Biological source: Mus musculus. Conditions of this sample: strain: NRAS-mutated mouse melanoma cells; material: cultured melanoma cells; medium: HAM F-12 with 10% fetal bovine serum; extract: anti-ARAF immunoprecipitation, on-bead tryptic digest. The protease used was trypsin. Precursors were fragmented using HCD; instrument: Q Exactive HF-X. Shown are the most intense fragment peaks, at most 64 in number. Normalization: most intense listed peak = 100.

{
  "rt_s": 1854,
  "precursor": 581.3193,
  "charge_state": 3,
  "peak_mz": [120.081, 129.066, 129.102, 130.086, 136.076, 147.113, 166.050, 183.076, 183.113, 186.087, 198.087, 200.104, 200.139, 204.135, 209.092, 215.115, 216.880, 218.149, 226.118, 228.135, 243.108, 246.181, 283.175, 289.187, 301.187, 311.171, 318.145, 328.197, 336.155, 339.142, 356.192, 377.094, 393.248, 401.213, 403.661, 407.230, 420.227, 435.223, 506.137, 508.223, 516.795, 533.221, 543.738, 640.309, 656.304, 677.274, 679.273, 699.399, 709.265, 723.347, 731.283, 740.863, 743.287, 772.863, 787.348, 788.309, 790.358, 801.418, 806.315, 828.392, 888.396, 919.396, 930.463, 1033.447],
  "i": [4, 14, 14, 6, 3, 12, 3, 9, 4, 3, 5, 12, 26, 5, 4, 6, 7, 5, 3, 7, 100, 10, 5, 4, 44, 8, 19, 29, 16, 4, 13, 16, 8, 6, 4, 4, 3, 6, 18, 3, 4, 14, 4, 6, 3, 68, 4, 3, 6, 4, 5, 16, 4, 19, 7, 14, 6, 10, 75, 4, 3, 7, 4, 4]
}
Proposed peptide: NKETLIIEPEKNASR, 0.60
Precursor neutral mass: 1740.936 Da
Peak identities:
215.115  y4-H2O(2+)
226.118  b2-NH3
401.213  y7(2+)
699.399  b6
801.418  y7
930.463  y8